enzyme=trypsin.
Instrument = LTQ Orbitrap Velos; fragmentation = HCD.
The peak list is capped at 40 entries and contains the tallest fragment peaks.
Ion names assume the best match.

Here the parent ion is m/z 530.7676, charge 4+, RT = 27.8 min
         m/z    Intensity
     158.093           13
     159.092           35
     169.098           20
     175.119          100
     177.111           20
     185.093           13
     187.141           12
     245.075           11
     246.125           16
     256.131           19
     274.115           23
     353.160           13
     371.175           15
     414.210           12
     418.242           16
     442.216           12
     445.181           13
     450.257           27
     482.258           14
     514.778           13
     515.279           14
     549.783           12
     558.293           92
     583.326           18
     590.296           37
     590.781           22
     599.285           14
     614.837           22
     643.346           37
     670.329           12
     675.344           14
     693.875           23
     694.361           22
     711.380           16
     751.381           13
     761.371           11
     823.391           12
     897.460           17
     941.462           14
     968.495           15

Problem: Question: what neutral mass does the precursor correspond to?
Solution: Neutral mass = 4 × (m/z − 1.00728) = 2119.041 Da.

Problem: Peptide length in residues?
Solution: Its length is 18 residues.

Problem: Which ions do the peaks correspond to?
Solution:
158.093	y1-NH3+
159.092	W immonium
169.098	b2+
175.119	y1+
185.093	internal PS
256.131	b3+
353.160	internal PSW-H2O
371.175	internal PSW
418.242	y3+
442.216	b4+
450.257	y7-CH4SO++
482.258	y7++
558.293	y9-CH4SO++
590.296	y9++
599.285	internal PSWID
643.346	y5-NH3+
670.329	b6+
675.344	y11++
941.462	b9+

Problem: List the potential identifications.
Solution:
#1 APSWIDTGLSEM[+15.9949]RLEKDR [99%]

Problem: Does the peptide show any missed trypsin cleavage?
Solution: Missed sites: 2, after R13 and K16.

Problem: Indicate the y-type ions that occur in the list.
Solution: y1, y3, y7, y9 and y11.

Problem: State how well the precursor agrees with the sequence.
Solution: The mass error is +2.1 ppm, as the calculated m/z is 530.7665.

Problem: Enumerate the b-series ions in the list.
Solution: b2, b3, b4, b6 and b9.